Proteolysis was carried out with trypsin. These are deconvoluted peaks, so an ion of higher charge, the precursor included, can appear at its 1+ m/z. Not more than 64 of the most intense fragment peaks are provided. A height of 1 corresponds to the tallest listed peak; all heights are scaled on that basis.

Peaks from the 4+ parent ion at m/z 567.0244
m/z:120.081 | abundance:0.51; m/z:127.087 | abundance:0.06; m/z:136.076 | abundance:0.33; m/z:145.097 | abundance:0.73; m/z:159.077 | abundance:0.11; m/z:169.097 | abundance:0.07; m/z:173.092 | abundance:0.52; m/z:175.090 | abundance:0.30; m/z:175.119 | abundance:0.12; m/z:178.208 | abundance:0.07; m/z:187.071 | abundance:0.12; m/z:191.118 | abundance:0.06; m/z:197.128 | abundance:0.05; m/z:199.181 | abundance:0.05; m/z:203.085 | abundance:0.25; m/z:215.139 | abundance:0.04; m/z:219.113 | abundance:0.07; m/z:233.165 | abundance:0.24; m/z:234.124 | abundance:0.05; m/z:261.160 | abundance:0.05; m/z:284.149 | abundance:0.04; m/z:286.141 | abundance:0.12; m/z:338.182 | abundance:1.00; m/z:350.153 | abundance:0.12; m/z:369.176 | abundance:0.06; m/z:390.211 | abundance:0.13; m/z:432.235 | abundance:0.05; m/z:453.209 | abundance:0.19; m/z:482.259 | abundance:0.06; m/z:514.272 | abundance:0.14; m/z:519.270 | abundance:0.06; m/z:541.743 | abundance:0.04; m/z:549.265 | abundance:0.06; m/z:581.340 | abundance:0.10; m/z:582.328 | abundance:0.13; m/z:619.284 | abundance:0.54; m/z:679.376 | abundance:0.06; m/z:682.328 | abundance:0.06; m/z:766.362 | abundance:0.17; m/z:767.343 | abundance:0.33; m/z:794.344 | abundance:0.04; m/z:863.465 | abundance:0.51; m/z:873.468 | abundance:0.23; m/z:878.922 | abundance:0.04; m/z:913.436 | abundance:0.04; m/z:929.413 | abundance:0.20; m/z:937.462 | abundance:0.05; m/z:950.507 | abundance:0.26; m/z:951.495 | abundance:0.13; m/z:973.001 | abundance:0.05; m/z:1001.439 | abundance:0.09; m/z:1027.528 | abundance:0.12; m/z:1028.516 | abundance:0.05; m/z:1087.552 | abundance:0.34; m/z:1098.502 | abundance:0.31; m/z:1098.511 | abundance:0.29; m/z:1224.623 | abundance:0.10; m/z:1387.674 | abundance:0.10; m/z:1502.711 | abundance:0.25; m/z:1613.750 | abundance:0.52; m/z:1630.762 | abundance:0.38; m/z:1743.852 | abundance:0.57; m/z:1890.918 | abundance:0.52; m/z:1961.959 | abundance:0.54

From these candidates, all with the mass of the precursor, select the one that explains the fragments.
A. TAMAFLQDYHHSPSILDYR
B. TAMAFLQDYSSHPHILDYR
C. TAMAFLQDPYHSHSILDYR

TAMAFLQDYHHSPSILDYR, option A.

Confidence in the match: 99%
Peak identities: 120.081 is imm(F), 136.076 is imm(Y), 145.097 is a2, 173.092 is b2, 175.090 is internal AM-CO, 175.119 is y1, 191.118 is internal AF-CO, 203.085 is internal AM, 219.113 is internal AF, 233.165 is internal FL-CO, 261.160 is internal FL, 338.182 is y2, 350.153 is internal MAF, 432.235 is y7++, 453.209 is y3, 549.265 is y4-NH3, 679.376 is y5, 863.465 is y7, 937.462 is y15-NH3++, 950.507 is y8, 1087.552 is y9, 1224.623 is y10, 1387.674 is y11, 1502.711 is y12, 1613.750 is y13-NH3, 1630.762 is y13, 1743.852 is y14, 1890.918 is y15, 1961.959 is y16